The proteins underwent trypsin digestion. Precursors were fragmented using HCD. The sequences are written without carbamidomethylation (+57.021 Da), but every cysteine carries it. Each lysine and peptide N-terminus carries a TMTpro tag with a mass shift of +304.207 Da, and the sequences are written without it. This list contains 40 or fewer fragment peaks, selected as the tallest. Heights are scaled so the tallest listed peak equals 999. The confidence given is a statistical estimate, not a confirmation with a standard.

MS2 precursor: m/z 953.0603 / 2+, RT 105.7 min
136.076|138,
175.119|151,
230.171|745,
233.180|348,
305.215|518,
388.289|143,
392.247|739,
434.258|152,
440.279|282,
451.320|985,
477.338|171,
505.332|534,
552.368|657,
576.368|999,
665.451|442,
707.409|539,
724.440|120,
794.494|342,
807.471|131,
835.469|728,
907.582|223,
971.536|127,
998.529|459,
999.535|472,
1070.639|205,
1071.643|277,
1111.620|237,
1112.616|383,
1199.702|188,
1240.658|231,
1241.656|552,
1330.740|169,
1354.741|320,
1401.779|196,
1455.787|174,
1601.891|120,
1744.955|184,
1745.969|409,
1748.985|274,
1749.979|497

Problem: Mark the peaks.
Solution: y1 +K 451.320 | y2 +T 552.368 | y3 +L 665.451 | y4 +E 794.494 | y5 +L 907.582 | y6 +Y 1070.639 | b1 +S 392.247 | b2 +I 505.332 | b3 +A 576.368 | b4 +M 707.409 | b5 +Q 835.469 | b6 +Y 998.529 | b7 +L 1111.620 | b8 +E 1240.658 | a2 477.338 | a5 807.471 | imm(Y) 136.076 | intact tag 305.215 | b6 isotope 999.535

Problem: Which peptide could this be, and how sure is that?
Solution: SIAMQYLELTK
Match confidence: 99%

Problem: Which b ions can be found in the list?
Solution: b1, b2, b3, b4, b5, b6, b7 and b8.